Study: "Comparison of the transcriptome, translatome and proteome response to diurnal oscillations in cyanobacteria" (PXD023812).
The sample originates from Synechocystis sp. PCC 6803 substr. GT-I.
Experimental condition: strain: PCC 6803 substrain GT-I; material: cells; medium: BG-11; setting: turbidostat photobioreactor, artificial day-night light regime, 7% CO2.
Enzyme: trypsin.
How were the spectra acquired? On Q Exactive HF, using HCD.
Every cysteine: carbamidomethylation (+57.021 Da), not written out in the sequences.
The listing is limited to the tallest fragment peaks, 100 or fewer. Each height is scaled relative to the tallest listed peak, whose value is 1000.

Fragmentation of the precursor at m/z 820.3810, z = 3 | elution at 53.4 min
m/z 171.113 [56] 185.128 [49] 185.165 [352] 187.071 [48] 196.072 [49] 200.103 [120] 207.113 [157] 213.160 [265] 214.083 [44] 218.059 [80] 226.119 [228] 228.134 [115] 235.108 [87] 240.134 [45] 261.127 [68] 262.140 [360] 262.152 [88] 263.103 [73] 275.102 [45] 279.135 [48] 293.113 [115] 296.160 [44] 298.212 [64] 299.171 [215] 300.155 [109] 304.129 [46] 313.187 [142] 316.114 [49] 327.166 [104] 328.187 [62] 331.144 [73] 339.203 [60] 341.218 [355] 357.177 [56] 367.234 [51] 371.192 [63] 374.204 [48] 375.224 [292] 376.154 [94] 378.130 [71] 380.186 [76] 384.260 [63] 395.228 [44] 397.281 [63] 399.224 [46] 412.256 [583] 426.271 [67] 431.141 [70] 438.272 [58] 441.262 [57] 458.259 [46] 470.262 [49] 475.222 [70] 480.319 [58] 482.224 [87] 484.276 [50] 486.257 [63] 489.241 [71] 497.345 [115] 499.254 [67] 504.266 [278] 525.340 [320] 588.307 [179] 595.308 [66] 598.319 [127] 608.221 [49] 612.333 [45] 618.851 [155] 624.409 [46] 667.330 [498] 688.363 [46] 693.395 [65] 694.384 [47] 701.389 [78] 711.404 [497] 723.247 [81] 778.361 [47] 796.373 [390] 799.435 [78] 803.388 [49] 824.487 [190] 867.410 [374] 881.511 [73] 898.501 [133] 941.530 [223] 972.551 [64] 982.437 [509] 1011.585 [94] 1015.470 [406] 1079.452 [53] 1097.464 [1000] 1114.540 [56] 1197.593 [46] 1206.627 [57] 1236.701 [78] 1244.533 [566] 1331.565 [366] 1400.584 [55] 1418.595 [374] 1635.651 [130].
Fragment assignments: 171.113 [int. LG], 185.128 [int. AL], 185.165 [a2], 187.071 [int. N(+0.98)A], 200.103 [int. QA], 207.113 [int. SF-CO], 213.160 [b2], 218.059 [int. GC], 228.134 [int. VQ], 235.108 [int. SF], 262.140 [y2], 263.103 [int. FD], 275.102 [int. EY-H2O], 293.113 [int. EY], 299.171 [int. VQA], 300.155 [int. ALN(+0.98)], 313.187 [int. QAL], 316.114 [int. DAE], 331.144 [int. LGC], 341.218 [b3], 357.177 [int. N(+0.98)ALG], 371.192 [int. ALN(+0.98)A], 375.224 [y3], 378.130 [int. FDD], 384.260 [a4], 395.228 [b4-NH3], 412.256 [b4], 431.141 [int. DDAE], 486.257 [y4-H2O], 497.345 [a5], 504.266 [y4], 525.340 [b5], 667.330 [y5], 693.395 [b7-H2O], 694.384 [b7-NH3], 711.404 [b7], 778.361 [y6-H2O], 796.373 [y6], 824.487 [b8], 867.410 [y7], 881.511 [b9], 982.437 [y8], 1079.452 [y9-H2O], 1097.464 [y9], 1197.593 [b12-H2O], 1244.533 [y10], 1331.565 [y11], 1400.584 [y12-H2O], 1418.595 [y12], 1635.651 [y14]
Candidates: {"IVQALN(+0.98)ALGCSSFDDAEYEIDK": 0.95}
PTMs: deamidation on N6; Calculated mass: 2458.1210 Da; Precursor error: +0.1 ppm; Matched intensity: 71%; Protein's organism: Synechocystis sp.; Neutral mass: 2458.121 Da; Order taken from the database: I1-V2, N6-A7, D21-K22